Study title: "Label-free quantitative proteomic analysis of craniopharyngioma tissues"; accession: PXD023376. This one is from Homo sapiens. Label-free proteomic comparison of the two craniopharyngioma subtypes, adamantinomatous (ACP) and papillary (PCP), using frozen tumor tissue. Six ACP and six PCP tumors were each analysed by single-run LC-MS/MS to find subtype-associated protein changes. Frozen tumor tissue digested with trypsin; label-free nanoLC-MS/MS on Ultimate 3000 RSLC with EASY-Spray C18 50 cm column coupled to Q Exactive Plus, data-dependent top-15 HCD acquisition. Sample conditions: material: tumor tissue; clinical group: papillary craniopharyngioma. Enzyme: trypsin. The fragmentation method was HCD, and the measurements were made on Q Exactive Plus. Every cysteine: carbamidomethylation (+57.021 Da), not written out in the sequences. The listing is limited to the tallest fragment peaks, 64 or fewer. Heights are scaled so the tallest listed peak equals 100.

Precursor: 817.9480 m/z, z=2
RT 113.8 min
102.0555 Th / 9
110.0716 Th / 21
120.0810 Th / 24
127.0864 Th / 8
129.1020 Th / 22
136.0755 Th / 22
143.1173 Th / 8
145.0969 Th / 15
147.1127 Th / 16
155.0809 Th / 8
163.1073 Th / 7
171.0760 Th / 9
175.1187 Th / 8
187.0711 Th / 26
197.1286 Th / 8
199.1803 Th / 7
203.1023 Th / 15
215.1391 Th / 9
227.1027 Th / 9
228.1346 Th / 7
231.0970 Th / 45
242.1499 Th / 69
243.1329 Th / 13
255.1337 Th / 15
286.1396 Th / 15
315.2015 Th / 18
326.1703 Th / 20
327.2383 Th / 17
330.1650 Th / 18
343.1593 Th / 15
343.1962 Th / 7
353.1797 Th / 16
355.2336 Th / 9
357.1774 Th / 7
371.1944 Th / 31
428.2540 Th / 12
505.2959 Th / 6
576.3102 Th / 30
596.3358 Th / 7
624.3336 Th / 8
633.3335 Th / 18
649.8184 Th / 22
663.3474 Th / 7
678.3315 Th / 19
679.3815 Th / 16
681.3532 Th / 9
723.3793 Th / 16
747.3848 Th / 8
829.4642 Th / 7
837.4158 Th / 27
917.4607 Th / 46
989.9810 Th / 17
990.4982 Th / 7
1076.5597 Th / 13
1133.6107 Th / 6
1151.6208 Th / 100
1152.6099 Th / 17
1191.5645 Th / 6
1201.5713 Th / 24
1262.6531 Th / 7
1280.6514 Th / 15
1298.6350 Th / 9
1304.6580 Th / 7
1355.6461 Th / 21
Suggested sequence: AGLLEPEVFHLNPAK
Certainty: probable
Mods: none | Bonds covered: 6 of 14 | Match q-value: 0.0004 | Protein match: Carnitine O-palmitoyltransferase 2, mitochondrial (CPT2, P23786) | Residues: 168-182 | Organism: Homo sapiens | Order not shown by the fragments: A1-L3, P6-F9, H10-N12, P13-A14
Assignments: immonium E = 102.0555, immonium H = 110.0716, immonium F = 120.0810, y1-H2O = 129.1020, y1 = 147.1127, b3 = 242.1499, y3 = 315.2015, int(PEV) = 326.1703, a4 = 327.2383, b4 = 355.2336, y10++ = 576.3102, y6 = 679.3815, int(PEVFHL) = 723.3793, y10-H2O = 1133.6107, y10 = 1151.6208, y11-H2O = 1262.6531, y11 = 1280.6514